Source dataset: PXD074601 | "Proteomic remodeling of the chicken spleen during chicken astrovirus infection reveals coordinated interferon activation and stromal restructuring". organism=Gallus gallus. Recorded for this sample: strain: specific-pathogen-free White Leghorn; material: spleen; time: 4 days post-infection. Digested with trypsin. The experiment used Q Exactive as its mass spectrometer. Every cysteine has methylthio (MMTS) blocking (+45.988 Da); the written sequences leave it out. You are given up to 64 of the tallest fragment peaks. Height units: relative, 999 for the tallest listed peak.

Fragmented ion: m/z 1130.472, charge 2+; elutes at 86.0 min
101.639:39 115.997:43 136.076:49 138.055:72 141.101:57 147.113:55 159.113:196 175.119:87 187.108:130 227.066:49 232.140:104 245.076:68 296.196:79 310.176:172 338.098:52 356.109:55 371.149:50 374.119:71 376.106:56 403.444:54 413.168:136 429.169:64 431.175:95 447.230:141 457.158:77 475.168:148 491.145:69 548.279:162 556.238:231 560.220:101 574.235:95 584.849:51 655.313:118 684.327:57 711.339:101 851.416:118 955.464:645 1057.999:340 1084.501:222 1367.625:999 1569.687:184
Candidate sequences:
  SVEDEMDSPGEEPFYTSQGR | confident, 99%
Bonds covered: 12 of 19
What each peak is: y1 175.119 | y2 232.140 | y4 447.230 | y5 548.279 | y6 711.339 | y8 955.464 | y9 1084.501 | y12 1367.625 | y14 1569.687 | b2 187.108 | b4 431.175 | b5 560.220 | b4-H2O 413.168 | a2 159.113 | internal-ED-H2O 227.066 | internal-ED 245.076 | internal-EDE-H2O 356.109 | internal-EDE 374.119 | internal-DEMD 491.145 | immonium Y 136.076